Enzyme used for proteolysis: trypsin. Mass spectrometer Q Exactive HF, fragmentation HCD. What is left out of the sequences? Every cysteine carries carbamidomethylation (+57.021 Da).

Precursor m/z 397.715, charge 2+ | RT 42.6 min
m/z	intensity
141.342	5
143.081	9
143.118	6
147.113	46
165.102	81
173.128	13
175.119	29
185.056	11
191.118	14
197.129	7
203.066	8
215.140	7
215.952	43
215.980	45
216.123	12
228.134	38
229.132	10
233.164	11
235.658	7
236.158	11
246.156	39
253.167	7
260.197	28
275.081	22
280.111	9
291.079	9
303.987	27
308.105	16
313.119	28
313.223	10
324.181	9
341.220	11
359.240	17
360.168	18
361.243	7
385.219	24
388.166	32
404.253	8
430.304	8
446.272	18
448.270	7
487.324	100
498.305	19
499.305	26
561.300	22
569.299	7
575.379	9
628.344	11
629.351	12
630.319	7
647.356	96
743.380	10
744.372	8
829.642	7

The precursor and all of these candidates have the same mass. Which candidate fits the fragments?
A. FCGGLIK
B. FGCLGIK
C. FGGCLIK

A, namely FCGGLIK.

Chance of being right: 99%
Peak labels:
487.324 → y5
647.356 → y6
147.113 → y1
228.134 → int GGL
388.166 → int CGGL
260.197 → y2
275.081 → int CGG
308.105 → b2
341.220 → int GGLI
280.111 → a2
324.181 → y6^2
430.304 → y4